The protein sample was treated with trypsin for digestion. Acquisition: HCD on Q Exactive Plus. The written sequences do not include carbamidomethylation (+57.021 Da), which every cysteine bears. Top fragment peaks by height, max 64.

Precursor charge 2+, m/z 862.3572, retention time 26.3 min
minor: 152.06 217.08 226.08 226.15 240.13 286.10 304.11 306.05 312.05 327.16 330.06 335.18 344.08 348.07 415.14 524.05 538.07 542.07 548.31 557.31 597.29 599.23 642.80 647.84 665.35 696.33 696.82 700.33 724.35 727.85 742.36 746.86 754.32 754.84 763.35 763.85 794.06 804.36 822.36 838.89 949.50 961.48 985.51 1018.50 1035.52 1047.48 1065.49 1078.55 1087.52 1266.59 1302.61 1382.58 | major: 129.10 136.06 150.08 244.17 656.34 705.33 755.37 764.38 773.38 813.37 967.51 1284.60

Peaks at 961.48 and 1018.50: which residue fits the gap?
Peak-to-peak difference 57.02; matches glycine (G), residue mass 57.02.

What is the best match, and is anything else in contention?
1. TDSEKPFRGS[Phospho]QS[Phospho]PK (confidence 0.90)
2. TDS[Phospho]EKPFRGSQS[Phospho]PK (confidence 0.05)
The doubt is over which residue is modified.

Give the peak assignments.
813.37	precursor-98^2
244.17	y2
129.10	y1-18
705.33	y12-98^2
226.15	y2-18
217.08	b2
415.14	b4-18
1065.49	y9-98
597.29	y10-98^2
1382.58	b12-98
1087.52	b10-98
1018.50	b9
286.10	b3-18
961.48	b8
304.11	b3
754.32	y12^2